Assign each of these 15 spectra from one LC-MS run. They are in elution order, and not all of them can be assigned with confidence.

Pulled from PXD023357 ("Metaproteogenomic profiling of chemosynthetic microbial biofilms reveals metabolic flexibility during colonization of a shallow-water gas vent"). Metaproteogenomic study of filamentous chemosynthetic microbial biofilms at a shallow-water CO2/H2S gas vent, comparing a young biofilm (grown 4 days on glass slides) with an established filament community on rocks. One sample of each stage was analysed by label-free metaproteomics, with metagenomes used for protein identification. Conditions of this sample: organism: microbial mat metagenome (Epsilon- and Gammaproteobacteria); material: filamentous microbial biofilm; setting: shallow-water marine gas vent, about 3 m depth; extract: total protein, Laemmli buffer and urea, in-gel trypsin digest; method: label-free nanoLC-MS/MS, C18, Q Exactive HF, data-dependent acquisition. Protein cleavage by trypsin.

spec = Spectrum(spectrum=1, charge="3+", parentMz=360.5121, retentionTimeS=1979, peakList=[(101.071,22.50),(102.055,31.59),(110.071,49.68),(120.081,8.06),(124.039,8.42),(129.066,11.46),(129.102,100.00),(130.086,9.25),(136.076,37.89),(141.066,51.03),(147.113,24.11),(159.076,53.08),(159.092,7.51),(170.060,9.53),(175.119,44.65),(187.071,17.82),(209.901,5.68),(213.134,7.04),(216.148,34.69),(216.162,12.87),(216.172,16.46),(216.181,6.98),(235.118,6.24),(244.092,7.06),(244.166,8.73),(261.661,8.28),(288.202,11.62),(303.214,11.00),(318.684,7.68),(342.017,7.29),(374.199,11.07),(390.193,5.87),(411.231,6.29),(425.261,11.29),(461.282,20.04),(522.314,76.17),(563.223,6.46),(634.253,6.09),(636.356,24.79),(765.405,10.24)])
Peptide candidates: {"GEGAENPHIR": "99%"}
Theoretical neutral mass: 1078.5156 Da
Fragment annotation: 101.071 int GA-CO | 102.055 immonium E | 110.071 immonium H | 129.066 int GA | 159.076 a2 | 175.119 y1 | 187.071 b2 | 213.134 y3++ | 235.118 int PH | 244.092 b3 | 261.661 y4++ | 288.202 y2 | 318.684 y5++ | 374.199 y6-H2O++ | 425.261 y3 | 522.314 y4 | 636.356 y5 | 765.405 y6

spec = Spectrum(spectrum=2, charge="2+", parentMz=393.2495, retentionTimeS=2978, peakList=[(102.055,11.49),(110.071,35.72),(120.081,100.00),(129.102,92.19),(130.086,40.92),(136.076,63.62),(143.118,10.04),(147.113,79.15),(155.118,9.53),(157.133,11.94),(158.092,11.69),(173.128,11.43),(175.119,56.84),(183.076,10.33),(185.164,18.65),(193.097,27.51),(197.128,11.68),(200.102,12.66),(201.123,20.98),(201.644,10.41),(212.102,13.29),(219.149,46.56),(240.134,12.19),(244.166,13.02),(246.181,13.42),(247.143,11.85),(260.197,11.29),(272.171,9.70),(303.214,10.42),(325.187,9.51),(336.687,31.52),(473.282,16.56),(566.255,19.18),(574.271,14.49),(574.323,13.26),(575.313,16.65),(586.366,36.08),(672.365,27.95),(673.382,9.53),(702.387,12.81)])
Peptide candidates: no peptide assigned

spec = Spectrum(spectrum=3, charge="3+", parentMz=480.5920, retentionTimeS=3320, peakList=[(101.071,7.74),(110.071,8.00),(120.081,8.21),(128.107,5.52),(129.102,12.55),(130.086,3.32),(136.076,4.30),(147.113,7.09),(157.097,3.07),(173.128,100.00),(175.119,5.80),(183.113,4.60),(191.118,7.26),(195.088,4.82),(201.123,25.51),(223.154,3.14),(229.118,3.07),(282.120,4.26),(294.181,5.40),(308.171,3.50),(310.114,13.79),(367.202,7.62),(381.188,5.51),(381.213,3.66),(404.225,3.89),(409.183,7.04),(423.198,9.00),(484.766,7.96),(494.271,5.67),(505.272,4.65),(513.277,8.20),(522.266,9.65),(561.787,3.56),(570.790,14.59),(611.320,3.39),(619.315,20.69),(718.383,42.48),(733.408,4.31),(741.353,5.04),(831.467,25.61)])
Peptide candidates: {"TVVDGHIVNTTAGR": "99%"}
Theoretical neutral mass: 1438.7528 Da
Fragment annotation: 110.071 immonium H | 173.128 a2 | 175.119 y1 | 183.113 b2-H2O | 195.088 int GH | 201.123 b2 | 308.171 int GHI | 310.114 int DGH | 404.225 y4 | 409.183 int VDGH | 423.198 int DGHI | 484.766 y9++ | 505.272 y5 | 513.277 y10++ | 561.787 y11-H2O++ | 570.790 y11++ | 611.320 y12-H2O++ | 619.315 y6 | 718.383 y7 | 831.467 y8

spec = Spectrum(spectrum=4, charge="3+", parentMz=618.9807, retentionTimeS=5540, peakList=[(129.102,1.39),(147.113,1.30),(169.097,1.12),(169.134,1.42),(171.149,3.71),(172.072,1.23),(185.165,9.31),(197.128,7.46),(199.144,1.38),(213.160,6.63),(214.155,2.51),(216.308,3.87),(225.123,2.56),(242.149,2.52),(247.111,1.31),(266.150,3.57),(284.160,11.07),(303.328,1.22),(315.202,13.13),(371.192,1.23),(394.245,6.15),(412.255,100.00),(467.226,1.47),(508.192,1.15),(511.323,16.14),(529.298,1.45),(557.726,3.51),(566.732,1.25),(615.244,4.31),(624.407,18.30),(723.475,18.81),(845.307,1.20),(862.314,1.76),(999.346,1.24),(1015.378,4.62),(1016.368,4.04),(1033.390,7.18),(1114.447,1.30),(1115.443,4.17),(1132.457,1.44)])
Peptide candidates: {"QLDNM(ox)DDGNIVIVPPAK": "65%", "QLDNM(ox)DDGNVIIVPPAK": "5%", "other": "30%"}
Fragment annotation, taking the likeliest candidate: 129.102 y1-H2O | 147.113 y1 | 169.097 int PA | 169.134 int VP-CO | 172.072 int GN | 185.165 int IV-CO | 197.128 int VP | 213.160 int IV | 214.155 a2 | 225.123 b2-NH3 | 242.149 b2 | 266.150 int PPA | 315.202 y3 | 394.245 y4-H2O | 412.255 y4 | 511.323 y5 | 624.407 y6 | 723.475 y7 | 1114.447 b10-H2O | 1132.457 b10

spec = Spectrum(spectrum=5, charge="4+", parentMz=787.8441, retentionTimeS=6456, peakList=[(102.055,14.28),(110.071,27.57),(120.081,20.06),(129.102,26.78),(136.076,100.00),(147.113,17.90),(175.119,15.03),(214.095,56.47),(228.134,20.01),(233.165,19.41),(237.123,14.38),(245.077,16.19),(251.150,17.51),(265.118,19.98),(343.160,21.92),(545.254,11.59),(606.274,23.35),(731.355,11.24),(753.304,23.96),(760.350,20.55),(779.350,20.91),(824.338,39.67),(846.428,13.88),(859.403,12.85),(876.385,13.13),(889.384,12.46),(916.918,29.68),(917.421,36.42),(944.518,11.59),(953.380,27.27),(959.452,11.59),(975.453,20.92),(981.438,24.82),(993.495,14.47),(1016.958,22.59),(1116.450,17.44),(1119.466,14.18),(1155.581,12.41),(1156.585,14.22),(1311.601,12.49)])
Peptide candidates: {"FIEHFSDVKIEDEGADEAYEAM(ox)SNEEK": "90%"}
Theoretical neutral mass: 3147.3503 Da
Fragment annotation: 102.055 immonium E | 110.071 immonium H | 120.081 immonium F | 129.102 y1-H2O | 136.076 immonium Y | 147.113 y1 | 233.165 a2 | 245.077 int ED | 606.274 y5 | 753.304 y6 | 824.338 y7 | 859.403 b15++ | 876.385 b7 | 889.384 y8-CH4SO | 916.918 b16++ | 917.421 b16++ M+1 | 953.380 y8 | 975.453 b8 | 981.438 b17++ | 1016.958 b18++ | 1116.450 y9

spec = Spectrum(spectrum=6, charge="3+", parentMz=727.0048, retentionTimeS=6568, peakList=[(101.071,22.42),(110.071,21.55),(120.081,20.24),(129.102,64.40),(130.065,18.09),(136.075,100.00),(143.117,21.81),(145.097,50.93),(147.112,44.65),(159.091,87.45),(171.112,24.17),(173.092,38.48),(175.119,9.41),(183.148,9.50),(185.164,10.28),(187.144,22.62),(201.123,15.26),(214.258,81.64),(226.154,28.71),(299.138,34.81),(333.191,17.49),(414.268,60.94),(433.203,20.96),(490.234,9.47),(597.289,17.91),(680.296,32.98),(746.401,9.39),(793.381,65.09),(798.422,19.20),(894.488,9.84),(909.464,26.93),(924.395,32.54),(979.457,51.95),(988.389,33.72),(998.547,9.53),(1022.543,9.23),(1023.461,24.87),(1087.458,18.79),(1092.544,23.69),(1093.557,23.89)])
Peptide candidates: {"IHEENGIWLVDEM(ox)TM(ox)TTK": "90%"}
Theoretical neutral mass: 2177.9973 Da
Fragment annotation: 110.071 immonium H | 129.102 y1-H2O | 147.112 y1 | 159.091 immonium W | 490.234 b8++ | 597.289 y5 | 680.296 b6 | 793.381 b7 | 924.395 y8-CH4SO | 979.457 b8 | 988.389 y8 | 1023.461 y9-CH4SO | 1087.458 y9 | 1092.544 b9

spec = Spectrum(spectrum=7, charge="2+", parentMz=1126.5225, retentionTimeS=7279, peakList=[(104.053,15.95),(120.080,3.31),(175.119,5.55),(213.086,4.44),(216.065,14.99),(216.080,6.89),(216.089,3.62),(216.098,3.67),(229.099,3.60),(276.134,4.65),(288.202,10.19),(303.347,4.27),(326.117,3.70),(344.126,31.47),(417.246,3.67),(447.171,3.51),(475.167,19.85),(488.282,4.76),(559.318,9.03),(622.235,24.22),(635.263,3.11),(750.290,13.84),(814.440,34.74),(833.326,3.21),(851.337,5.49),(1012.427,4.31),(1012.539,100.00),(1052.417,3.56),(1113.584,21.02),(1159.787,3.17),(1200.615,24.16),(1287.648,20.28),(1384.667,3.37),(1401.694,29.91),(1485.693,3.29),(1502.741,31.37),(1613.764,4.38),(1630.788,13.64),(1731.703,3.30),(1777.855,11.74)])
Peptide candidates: {"DPMMFQTNSATP(ox)TPSAAAEIR": "98%"}
Theoretical neutral mass: 2251.0249 Da
Fragment annotation: 104.053 immonium M | 120.080 immonium F | 175.119 y1 | 213.086 b2 | 216.098 int TN | 229.099 int PM | 276.134 int FQ | 288.202 y2 | 326.117 b3-H2O | 344.126 b3 | 417.246 y3 | 447.171 a4 | 475.167 b4 | 488.282 y4 | 559.318 y5 | 622.235 b5 | 635.263 int PMMFQ | 750.290 b6 | 814.440 y8 | 833.326 b7-H2O | 851.337 b7 | 1052.417 b9 | 1200.615 y12 | 1287.648 y13 | 1384.667 y14-NH3 | 1401.694 y14 | 1502.741 y15 | 1613.764 y16-NH3 | 1630.788 y16 | 1777.855 y17

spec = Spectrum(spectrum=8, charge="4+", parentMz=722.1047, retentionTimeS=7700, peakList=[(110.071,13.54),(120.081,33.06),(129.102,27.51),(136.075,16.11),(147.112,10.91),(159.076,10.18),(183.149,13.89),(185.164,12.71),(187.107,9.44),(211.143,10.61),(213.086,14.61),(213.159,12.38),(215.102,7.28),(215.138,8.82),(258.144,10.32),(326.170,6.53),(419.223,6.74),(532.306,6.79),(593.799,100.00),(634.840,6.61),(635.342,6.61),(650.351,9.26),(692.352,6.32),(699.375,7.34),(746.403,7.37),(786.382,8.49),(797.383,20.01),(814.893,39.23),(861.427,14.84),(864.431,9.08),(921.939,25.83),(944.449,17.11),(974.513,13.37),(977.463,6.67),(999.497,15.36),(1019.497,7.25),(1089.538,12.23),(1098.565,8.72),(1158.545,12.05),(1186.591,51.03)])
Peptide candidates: {"KITSYGM(ox)FVDVGGMDGLVHYSQISHK": "99%"}
Theoretical neutral mass: 2884.3888 Da
Fragment annotation: 110.071 immonium H | 120.081 immonium F | 129.102 y1-H2O | 136.075 immonium Y | 147.112 y1 | 185.164 int LV-CO | 187.107 int VD-CO | 213.159 int LV | 215.102 int VD | 215.138 int IT | 634.840 y11++ | 635.342 y11++ M+1 | 650.351 b6 | 692.352 y12++ | 699.375 y6 | 786.382 y14++ | 797.383 b7 | 814.893 y15++ | 864.431 y16++ | 921.939 y17++ | 944.449 b8 | 999.497 y8 | 1098.565 y9 | 1158.545 b10

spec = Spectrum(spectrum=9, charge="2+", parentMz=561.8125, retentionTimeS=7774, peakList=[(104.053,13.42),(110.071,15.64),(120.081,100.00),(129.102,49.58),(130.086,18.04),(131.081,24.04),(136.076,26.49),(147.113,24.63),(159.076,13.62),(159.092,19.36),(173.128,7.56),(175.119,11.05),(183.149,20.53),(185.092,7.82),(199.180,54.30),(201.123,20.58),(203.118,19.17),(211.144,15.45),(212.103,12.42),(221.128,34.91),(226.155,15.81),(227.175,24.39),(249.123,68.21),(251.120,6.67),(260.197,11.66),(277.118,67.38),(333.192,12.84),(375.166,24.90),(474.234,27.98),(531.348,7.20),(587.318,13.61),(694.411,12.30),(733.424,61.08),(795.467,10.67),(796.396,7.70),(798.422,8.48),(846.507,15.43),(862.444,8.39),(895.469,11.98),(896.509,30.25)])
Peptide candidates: {"FEIPNYVIK": "80%", "other": "20%"}
Fragment annotation: 120.081 immonium F | 129.102 y1-H2O | 130.086 y1-NH3 | 136.076 immonium Y | 147.113 y1 | 183.149 int IP-CO | 211.144 int IP | 212.103 int PN | 249.123 a2 | 260.197 y2 | 277.118 b2 | 375.166 int PNY | 474.234 int PNYV | 587.318 int PNYVI | 733.424 y6 | 846.507 y7

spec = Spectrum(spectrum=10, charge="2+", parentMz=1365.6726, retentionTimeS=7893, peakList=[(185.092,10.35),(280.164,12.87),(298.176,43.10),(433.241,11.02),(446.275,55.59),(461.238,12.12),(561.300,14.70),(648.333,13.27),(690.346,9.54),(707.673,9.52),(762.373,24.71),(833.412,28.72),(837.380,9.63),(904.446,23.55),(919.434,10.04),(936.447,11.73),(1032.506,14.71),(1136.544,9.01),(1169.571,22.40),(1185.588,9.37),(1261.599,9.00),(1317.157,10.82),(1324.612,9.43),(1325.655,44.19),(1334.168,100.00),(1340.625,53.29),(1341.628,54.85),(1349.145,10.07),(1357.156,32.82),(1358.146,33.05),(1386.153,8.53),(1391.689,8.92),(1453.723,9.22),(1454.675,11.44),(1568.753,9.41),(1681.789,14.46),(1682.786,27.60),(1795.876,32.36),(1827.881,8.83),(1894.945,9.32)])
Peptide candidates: {"SPLYTQM(ox)VLNNVGQYAATPGSDFLK": "90%"}
Theoretical neutral mass: 2729.3371 Da
Fragment annotation: 185.092 b2 | 280.164 b3-H2O | 298.176 b3 | 433.241 a4 | 461.238 b4 | 648.333 y6-H2O | 690.346 b6 | 837.380 b7 | 919.434 b8-NH3 | 936.447 b8 | 1032.506 b9-NH3 | 1169.571 y11 | 1357.156 precursor-NH3++ | 1453.723 y14 | 1681.789 y16 | 1682.786 y16 M+1 | 1795.876 b16

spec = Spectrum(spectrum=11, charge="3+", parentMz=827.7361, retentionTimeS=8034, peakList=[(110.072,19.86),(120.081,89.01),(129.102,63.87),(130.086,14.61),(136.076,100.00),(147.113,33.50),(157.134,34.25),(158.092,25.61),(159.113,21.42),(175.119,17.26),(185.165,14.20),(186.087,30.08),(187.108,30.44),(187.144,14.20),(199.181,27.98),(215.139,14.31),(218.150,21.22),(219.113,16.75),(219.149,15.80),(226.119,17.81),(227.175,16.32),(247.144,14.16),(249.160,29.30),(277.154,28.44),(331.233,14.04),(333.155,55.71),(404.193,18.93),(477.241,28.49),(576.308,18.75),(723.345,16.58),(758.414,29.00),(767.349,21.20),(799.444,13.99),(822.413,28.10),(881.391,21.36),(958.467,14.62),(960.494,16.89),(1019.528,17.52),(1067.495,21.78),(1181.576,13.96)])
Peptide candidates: {"NAFAVDMAM(ox)GGSSNTVLHM(ox)LAIAK": "50%", "NAFAVDM(ox)AMGGSSNTVLHM(ox)LAIAK": "35%"}
Fragment annotation, taking the likeliest candidate: 110.072 immonium H | 120.081 immonium F | 129.102 y1-H2O | 130.086 y1-NH3 | 147.113 y1 | 158.092 a2 | 186.087 b2 | 218.150 y2 | 331.233 y3 | 333.155 b3 | 404.193 b4 | 799.444 y7 | 822.413 y16-H2O++

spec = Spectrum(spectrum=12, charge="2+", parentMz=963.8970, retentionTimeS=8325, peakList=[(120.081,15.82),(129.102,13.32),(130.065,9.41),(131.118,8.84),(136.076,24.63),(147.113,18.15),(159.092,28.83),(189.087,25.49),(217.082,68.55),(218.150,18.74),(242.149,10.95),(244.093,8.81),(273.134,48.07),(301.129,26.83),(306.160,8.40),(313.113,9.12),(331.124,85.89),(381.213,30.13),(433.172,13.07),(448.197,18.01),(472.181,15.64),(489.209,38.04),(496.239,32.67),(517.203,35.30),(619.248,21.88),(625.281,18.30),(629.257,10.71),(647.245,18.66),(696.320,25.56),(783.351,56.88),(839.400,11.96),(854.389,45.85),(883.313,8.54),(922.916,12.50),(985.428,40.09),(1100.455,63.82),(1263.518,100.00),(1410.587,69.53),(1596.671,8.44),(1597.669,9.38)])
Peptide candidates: {"SENWFYDMASAEDYAK": "99%"}
Theoretical neutral mass: 1925.7778 Da
Fragment annotation: 120.081 immonium F | 129.102 y1-H2O | 136.076 immonium Y | 147.113 y1 | 159.092 immonium W | 189.087 a2 | 217.082 b2 | 218.150 y2 | 244.093 int EN | 273.134 int NW-CO | 301.129 int NW | 313.113 b3-H2O | 331.124 b3 | 381.213 y3 | 448.197 int NWF | 489.209 a4 | 496.239 y4 | 517.203 b4 | 625.281 y5 | 647.245 b5-NH3 | 696.320 y6 | 783.351 y7 | 854.389 y8 | 985.428 y9 | 1100.455 y10 | 1263.518 y11 | 1410.587 y12 | 1596.671 y13 | 1597.669 y13 M+1

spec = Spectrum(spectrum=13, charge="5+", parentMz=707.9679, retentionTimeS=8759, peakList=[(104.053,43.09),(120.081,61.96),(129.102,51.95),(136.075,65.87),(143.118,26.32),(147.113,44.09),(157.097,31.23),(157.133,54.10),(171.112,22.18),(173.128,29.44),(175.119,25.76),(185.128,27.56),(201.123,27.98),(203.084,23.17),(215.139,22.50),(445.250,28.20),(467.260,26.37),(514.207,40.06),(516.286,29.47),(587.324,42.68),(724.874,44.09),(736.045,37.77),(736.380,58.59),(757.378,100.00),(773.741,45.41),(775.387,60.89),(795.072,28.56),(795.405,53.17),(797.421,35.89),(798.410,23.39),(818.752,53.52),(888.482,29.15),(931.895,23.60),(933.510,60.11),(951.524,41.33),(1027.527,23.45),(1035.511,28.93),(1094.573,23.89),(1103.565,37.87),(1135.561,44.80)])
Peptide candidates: {"VGVLHSLSGTMAISETTLKDTM(ox)LM(ox)LIDEQNKK": "60%", "other": "40%"}
Fragment annotation: 104.053 immonium M | 129.102 a2 | 147.113 y1 | 157.097 b2 | 467.260 b10-H2O++ | 757.378 y19+++ | 795.072 y20+++ | 795.405 y20+++ M+1 | 818.752 y21+++ | 933.510 b10-H2O | 951.524 b10 | 1027.527 y17++ | 1103.565 y19-CH4SO++ | 1135.561 y19++

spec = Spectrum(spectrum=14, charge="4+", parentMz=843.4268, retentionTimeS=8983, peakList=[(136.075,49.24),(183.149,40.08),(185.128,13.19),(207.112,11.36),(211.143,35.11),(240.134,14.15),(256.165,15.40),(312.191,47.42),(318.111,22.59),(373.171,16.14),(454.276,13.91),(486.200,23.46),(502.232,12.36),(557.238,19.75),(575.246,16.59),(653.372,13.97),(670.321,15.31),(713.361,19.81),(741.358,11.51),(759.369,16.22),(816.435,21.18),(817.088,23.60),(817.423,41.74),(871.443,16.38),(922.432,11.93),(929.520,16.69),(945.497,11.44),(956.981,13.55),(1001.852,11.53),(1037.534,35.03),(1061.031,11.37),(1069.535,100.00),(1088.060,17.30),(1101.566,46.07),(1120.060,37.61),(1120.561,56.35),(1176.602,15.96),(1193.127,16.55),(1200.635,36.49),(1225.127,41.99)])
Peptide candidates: {"ASVDMAIAYPITPQSEVM(ox)HLVGDIYAQGHIK": "90%"}
Theoretical neutral mass: 3369.6737 Da
Fragment annotation: 136.075 immonium Y | 183.149 int PI-CO | 185.128 int AI | 211.143 int PI | 240.134 b3-H2O | 256.165 int AIA | 312.191 int PIT | 318.111 int DMA | 373.171 b4 | 454.276 y4 | 486.200 b5-H2O | 557.238 b6-H2O | 575.246 b6 | 653.372 y6 | 670.321 b7-H2O | 713.361 y19+++ | 741.358 b8-H2O | 759.369 b8 | 816.435 y7 | 817.088 y22+++ | 817.423 y22+++ M+1 | 871.443 y23+++ | 922.432 b9 | 929.520 y8 | 956.981 y17++ | 1037.534 y19-CH4SO++ | 1061.031 y19-NH3++ | 1069.535 y19++ | 1088.060 y20-CH4SO++ | 1101.566 y10 | 1120.060 y20++ | 1120.561 y20++ M+1 | 1176.602 y21++ | 1193.127 y22-CH4SO++ | 1200.635 y11 | 1225.127 y22++

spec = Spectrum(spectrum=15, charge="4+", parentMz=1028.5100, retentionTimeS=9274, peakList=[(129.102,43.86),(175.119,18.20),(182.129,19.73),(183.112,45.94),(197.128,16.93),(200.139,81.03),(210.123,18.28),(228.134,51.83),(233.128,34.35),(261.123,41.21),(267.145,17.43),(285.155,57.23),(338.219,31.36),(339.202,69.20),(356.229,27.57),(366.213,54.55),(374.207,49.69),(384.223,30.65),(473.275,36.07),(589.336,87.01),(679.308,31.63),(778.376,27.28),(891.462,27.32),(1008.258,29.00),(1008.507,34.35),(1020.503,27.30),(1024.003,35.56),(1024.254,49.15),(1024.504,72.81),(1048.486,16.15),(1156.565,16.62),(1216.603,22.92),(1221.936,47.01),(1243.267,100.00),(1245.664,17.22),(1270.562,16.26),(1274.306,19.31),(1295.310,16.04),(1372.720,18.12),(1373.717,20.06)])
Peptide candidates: {"QVGVPYIVIFLNKEDQLDEEDKEEM(ox)LELVEM(ox)EVR": "90%"}
Theoretical neutral mass: 4110.0065 Da
Fragment annotation: 175.119 y1 | 197.128 int VP | 200.139 a2 | 210.123 b2-H2O | 228.134 b2 | 233.128 int PY-CO | 261.123 int PY | 267.145 b3-H2O | 285.155 b3 | 356.229 a4 | 366.213 b4-H2O | 374.207 int PYI | 384.223 b4 | 473.275 int VPYI | 679.308 y5 | 778.376 y6 | 891.462 y7 | 1020.503 y8 | 1024.003 precursor-H2O++++ | 1024.254 precursor-NH3++++ | 1024.504 precursor-NH3++++ M+1 | 1156.565 y28+++ | 1243.267 y30+++ | 1295.310 y32+++